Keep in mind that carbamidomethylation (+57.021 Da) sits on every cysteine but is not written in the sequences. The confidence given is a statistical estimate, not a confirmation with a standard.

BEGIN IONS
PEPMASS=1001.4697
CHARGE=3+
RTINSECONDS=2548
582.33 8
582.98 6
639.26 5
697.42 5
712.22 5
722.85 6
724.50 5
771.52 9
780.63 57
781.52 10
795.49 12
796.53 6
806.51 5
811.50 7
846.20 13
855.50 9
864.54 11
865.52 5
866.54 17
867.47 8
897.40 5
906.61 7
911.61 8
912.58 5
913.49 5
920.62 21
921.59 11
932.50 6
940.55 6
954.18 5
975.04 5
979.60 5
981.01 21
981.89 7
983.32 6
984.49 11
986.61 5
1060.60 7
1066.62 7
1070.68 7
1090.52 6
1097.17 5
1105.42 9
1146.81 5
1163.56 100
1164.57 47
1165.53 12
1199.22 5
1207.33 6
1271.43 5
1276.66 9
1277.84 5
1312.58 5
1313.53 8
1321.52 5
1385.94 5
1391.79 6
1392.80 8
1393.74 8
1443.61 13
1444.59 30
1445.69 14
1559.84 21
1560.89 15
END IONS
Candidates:
1. SHCIAE(+14.02)VENDE(+14.02)MPADLPSLAADFVESK	35%
2. SHCIAE(+14.02)VEND(+14.02)EMPADLPSLAADFVESK	25%
3. SHCIAE(+14.02)VE(+14.02)NDEMPADLPSLAADFVESK	15%
4. another sequence or form	25%
Precursor neutral mass: 3001.387 Da
What each peak is for the leading candidate:
y11	1163.56
y15^2	780.63
y11 M+1	1164.57
b16^2	920.62
y15	1559.84
y8	866.54
y15 M+1	1560.89
y16^2	846.20
b12	1443.61
y7	795.49
y12	1276.66
y11^2	582.33
y8 M+1	867.47
y10	1066.62
b7	811.50
b8	940.55
y7 M+1	796.53
y13	1391.79
b11	1312.58
b6	712.22
y6	724.50
y18^2	975.04
y9	979.60
b14^2	806.51
y12 M+1	1277.84

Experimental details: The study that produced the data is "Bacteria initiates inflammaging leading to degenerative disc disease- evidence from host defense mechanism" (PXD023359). This one is from Homo sapiens. Recorded for this sample: clinical group: herniated disc. Cleavage enzyme: trypsin. Instrument = LTQ Orbitrap Velos; fragmentation = CID. Fragment masses are of low resolution, good to about 0.5 m/z.